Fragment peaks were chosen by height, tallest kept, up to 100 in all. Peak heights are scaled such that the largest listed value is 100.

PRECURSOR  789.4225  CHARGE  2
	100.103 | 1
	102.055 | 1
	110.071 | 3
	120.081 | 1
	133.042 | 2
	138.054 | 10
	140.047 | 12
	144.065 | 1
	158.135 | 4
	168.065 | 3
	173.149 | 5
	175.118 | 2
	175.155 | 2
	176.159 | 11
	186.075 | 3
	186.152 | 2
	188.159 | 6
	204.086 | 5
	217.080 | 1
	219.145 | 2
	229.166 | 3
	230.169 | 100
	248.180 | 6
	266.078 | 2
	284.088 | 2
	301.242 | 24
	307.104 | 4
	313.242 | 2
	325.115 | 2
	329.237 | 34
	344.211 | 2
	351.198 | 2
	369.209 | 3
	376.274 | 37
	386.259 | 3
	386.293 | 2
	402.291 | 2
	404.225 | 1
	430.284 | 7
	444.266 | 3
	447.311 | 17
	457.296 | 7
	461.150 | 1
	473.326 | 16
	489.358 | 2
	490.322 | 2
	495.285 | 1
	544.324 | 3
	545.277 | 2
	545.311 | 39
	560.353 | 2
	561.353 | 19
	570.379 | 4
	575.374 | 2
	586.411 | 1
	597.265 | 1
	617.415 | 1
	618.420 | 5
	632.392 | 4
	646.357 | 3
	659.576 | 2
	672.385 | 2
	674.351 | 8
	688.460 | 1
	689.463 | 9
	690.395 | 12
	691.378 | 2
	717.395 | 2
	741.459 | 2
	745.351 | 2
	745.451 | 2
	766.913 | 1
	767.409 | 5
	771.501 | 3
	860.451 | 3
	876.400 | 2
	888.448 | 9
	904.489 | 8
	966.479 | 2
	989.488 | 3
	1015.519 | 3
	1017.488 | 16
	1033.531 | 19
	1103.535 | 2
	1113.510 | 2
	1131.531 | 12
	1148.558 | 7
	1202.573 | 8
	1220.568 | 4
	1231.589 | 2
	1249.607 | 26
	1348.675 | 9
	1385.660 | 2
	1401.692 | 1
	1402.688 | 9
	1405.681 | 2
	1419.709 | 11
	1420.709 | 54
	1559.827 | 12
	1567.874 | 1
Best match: [+229.1629]-VTDEDVENAK[+229.1629]
Conf.: 99%
Modified residues: a TMT 6/10/11-plex tag on the N-terminus and a TMT 6/10/11-plex tag on K10; Calculated monoisotopic mass: 1576.8350 Da; Precursor mass error: -2.9 ppm; Share of listed intensity explained: 59%; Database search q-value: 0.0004; Precursor neutral mass: 1576.830 Da
Peak annotations: {"102.055": "immonium E", "217.080": "int(TD)", "230.169": "cleaved tag", "301.242": "a1", "329.237": "b1", "376.274": "y1", "402.291": "a2", "430.284": "b2", "447.311": "y2", "461.150": "int(TDED)", "544.324": "y3-NH3", "545.311": "b3", "561.353": "y3", "646.357": "a4", "672.385": "y4-H2O", "674.351": "b4", "690.395": "y4", "860.451": "a6", "888.448": "b6", "904.489": "y6", "989.488": "a7", "1015.519": "y7-H2O", "1017.488": "b7", "1033.531": "y7", "1103.535": "a8", "1131.531": "b8", "1148.558": "y8", "1202.573": "b9", "1231.589": "y9-H2O", "1249.607": "y9"}

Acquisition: The sample comes from Nematostella vectensis. Recorded for this sample: material: decellularized mesoglea (extracellular matrix). The digesting enzyme was trypsin. MS used: Q Exactive.